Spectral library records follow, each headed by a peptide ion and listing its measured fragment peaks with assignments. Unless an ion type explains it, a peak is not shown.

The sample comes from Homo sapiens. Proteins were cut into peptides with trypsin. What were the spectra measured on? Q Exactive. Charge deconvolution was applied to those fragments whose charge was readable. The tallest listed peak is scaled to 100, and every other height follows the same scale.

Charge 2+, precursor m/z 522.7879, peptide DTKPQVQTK
147.113 (7%) y1
189.086 (3%) a2
217.081 (3%) b2
226.117 (6%) int. PQ
230.148 (8%) y2-H2O
248.160 (5%) y2
325.186 (4%) int. PQV
327.165 (2%) b3-H2O
345.177 (1%) b3
358.206 (2%) y3-H2O
359.190 (2%) y3-NH3
376.218 (6%) y3
453.245 (5%) int. PQVQ
475.287 (6%) y4
514.274 (4%) p-NH3++
554.296 (1%) int. PQVQT
682.393 (4%) y6-H2O
683.378 (2%) y6-NH3
700.396 (100%) y6
828.488 (17%) y7
929.537 (13%) y8
1044.571 (46%) p
Assignment confidence: 99%